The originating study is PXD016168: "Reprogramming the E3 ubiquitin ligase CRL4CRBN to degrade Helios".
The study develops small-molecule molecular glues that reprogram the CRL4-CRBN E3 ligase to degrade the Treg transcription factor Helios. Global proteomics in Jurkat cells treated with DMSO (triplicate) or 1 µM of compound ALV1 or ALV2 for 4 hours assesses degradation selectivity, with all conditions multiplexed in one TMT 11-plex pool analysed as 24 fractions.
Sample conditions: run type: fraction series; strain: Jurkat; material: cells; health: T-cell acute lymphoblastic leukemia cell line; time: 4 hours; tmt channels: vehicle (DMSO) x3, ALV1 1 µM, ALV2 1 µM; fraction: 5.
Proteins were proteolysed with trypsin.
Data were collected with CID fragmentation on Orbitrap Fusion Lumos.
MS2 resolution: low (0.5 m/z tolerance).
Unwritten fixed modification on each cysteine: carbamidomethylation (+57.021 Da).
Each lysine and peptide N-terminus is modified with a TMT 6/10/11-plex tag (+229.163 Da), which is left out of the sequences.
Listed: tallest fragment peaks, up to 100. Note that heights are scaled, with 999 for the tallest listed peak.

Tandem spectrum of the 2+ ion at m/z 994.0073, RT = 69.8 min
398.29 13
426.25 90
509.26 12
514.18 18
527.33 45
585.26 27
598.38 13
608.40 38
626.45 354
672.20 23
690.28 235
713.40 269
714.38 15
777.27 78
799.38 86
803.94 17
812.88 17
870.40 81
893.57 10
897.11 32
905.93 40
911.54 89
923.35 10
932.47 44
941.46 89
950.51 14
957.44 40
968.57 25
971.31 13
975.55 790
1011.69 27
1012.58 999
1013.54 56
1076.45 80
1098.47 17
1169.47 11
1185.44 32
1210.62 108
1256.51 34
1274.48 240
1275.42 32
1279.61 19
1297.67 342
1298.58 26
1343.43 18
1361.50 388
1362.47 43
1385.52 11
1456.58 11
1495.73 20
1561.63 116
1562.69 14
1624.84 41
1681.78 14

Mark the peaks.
{"y(7)": 690.28, "y(8)": 777.27, "y(10)": 975.55, "y(11)": 1076.45, "y(13)": 1274.48, "y(14)": 1361.50, "y(16)": 1561.63, "b(2)": 426.25, "b(3)": 527.33, "b(4)": 626.45, "b(5)": 713.40, "b(7)": 911.54, "b(8)": 1012.58, "b(10)": 1210.62, "b(11)": 1297.67, "b(14)": 1624.84, "y(7)-H2O": 672.20, "y(10)-H2O": 957.44, "y(13)-H2O": 1256.51, "b(3)-H2O": 509.26, "b(4)-H2O": 608.40, "a(2)": 398.29, "b(5) isotope": 714.38, "b(8) isotope": 1013.54, "y(13) isotope": 1275.42, "b(11) isotope": 1298.58, "y(14) isotope": 1362.47, "y(16) isotope": 1562.69}

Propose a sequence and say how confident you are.
- PVTVSPTTPTSPTEGEAS [high, 99%]

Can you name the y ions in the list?
y7, y8, y10, y11, y13, y14 and y16.

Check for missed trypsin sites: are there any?
Zero missed sites.

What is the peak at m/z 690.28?
The identity of the m/z 690.28 peak is y(7): the last 7 residues (PTEGEAS), charge 1+.